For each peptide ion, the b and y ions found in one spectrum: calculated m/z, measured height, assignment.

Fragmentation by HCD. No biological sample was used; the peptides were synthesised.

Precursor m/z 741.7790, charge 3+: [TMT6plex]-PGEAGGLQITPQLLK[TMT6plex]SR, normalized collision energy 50
175.119 170 y1
262.151 50 y2
384.244 100 b2
513.287 430 b3
535.848 20 y7²⁺
584.324 160 b4
619.409 30 y3
641.346 260 b5
698.367 999 b6
732.493 30 y4
811.451 260 b7
845.577 40 y5
939.510 180 b8
973.636 20 y6
1070.688 150 y7
1153.641 10 b10
1171.736 30 y8
1284.820 20 y9

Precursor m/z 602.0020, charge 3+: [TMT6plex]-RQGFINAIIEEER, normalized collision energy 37
175.119 619 y1
193.639 30 b1²⁺
257.669 30 b2²⁺
286.179 50 b3²⁺
304.162 689 y2
359.714 190 b4²⁺
386.271 50 b1
416.256 150 b5²⁺
433.204 210 y3
473.277 999 b6²⁺
508.796 829 b7²⁺
562.247 350 y4
565.338 629 b8²⁺
571.351 30 b3
621.880 220 b9²⁺
675.331 789 y5
686.401 300 b10²⁺
718.420 150 b4
750.922 250 b11²⁺
788.415 390 y6
815.444 110 b12²⁺
831.504 60 b5
859.452 290 y7
945.547 130 b6
973.495 320 y8
1016.584 180 b7
1086.579 70 y9
1129.668 100 b8
1290.669 30 y11

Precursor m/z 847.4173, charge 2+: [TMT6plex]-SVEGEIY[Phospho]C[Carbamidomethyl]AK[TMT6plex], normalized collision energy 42
317.202 999 b1
376.276 799 y1
416.271 440 b2
447.313 380 y2
545.313 619 b3
602.335 260 b4
607.344 330 y3
731.377 969 b5
844.461 280 b6
850.373 210 y4
963.457 110 y5
1087.491 80 b7
1149.521 120 y7
1247.522 50 b8

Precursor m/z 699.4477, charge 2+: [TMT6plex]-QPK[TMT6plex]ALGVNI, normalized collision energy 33
246.145 90 y2
358.229 839 b1
442.292 180 b4²⁺
455.282 20 b2
498.834 480 b5²⁺
520.837 60 y8²⁺
527.345 410 b6²⁺
576.879 779 b7²⁺
633.900 999 b8²⁺
812.539 30 b3
883.577 70 b4
943.614 20 y7
996.661 30 b5
1040.667 559 y8
1053.682 50 b6
1152.750 50 b7

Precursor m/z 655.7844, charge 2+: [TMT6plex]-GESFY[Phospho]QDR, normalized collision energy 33
175.119 999 y1
287.192 100 b1
290.146 70 y2
416.234 270 b2
418.204 40 y3
503.266 110 b3
650.335 380 b4
661.234 30 y4
808.303 30 y5
893.364 160 b5
895.335 160 y6
1021.423 90 b6
1024.377 30 y7
1136.450 410 b7

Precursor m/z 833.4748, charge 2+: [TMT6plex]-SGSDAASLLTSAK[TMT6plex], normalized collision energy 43
317.202 130 b1
374.224 90 b2
376.276 350 y1
447.313 180 y2
461.256 110 b3
534.345 230 y3
576.283 999 b4
635.393 230 y4
647.320 330 b5
718.357 310 b6
748.477 90 y5
805.389 420 b7
861.561 40 y6
918.473 210 b8
948.593 50 y7
1031.557 90 b9
1090.667 50 y9
1132.605 30 b10

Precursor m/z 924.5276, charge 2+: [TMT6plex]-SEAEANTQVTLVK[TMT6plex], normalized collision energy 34
317.202 260 b1
376.276 999 y1
446.245 470 b2
475.344 460 y2
517.282 240 b3
588.428 170 y3
646.325 529 b4
689.476 579 y4
717.362 310 b5
788.544 220 y5
831.405 300 b6
932.452 160 b7
1060.511 350 b8
1131.693 280 y8
1202.731 180 y9
1260.627 220 b10
1373.711 210 b11
1402.810 250 y11
1472.779 250 b12

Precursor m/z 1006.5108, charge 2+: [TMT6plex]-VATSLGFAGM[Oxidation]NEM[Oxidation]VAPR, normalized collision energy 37
175.119 140 y1
272.172 280 y2
329.239 999 b1
343.209 210 y3
400.276 679 b2
442.277 130 y4
501.323 450 b3
588.355 529 b4
701.440 340 b5
758.461 370 b6
832.398 40 y7
905.529 320 b7
976.567 250 b8
1033.588 140 b9
1180.623 30 b10